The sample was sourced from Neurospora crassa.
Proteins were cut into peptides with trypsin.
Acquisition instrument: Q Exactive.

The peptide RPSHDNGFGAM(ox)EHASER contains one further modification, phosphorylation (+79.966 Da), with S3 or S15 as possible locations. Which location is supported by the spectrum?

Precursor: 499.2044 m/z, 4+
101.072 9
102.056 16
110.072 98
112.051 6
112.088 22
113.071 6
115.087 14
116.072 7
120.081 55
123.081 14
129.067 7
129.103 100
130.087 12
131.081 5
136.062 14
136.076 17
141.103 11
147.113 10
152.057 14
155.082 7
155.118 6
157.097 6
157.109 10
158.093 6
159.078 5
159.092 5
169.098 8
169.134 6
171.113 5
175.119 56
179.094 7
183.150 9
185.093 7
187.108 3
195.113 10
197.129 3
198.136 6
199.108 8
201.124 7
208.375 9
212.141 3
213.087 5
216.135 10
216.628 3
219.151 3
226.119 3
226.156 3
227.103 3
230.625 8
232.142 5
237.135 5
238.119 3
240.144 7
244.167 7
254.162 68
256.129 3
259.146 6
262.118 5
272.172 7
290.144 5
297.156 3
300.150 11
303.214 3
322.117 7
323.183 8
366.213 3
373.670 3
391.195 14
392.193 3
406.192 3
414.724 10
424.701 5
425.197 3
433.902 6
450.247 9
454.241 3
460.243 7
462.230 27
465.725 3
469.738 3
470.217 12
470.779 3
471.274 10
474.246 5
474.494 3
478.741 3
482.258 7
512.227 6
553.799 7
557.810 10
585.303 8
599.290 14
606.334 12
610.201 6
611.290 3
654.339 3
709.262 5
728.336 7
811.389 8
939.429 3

S3, not S15, is consistent with y3 at 391.195, y4 at 462.230 and y5 at 599.290. The residue carrying it is S3: RPS(ph)HDNGFGAM(ox)EHASER.

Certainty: 99%
Identified fragments: y1 (175.12), y3 (391.20), y4 (462.23), y5 (599.29), y5^2+ (300.15), y6 (728.34), b2 (254.16), y1-H2O (157.11), y1-NH3 (158.09), y9-CH4SO (939.43), b2-NH3 (237.14), b3-H3PO4 (323.18), b4-H3PO4 (460.24), b4-H3PO4^2+ (230.63), b7-H3PO4^2+ (373.67), GFG internal (262.12), imm E (102.06), imm H (110.07), imm R-NH3 (112.09), imm F (120.08)